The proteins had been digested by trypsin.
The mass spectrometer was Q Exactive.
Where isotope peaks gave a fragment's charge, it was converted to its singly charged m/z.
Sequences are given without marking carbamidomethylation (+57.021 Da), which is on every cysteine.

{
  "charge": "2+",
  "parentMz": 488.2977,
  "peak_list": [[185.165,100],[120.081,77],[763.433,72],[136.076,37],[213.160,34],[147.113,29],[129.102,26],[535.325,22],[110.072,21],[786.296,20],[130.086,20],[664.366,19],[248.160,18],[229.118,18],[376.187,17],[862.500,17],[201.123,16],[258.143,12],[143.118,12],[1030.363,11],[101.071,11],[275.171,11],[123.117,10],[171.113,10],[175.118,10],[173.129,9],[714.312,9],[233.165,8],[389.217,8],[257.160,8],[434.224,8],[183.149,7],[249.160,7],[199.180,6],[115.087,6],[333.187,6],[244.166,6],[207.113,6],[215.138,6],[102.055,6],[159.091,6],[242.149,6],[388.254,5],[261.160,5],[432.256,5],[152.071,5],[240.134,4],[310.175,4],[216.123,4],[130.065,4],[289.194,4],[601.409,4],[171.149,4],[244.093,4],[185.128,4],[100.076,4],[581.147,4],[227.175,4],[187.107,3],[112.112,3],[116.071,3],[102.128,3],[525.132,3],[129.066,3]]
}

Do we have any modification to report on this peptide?
No modification to report.

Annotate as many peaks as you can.
147.113 [y1 +K], 275.171 [y2 +Q], 388.254 [y3 +L], 535.325 [y4 +F], 664.366 [y5 +E], 763.433 [y6 +V], 862.500 [y7 +V], 213.160 [b2 +IV], 129.102 [y1-H2O], 130.086 [y1-NH3], 257.160 [y2-H2O], 258.143 [y2-NH3], 185.165 [a2], 201.123 [int VE-CO], 229.118 [int VE], 233.165 [int FL-CO], 242.149 [int LQ], 261.160 [int FL], 376.187 [int VEF], 389.217 [int FLQ], 101.071 [imm. Q], 102.055 [imm. E], 120.081 [imm. F]

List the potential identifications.
- IVVEFLQK (99%)

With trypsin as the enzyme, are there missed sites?
None.

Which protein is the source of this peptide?
DNA (cytosine-5)-methyltransferase (dnmt1, A0A8M6YUX4), residues 392 to 399.

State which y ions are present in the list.
y1, y2, y3, y4, y5, y6 and y7.

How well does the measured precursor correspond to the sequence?
The computed m/z is 488.2973; the error is therefore +0.8 ppm.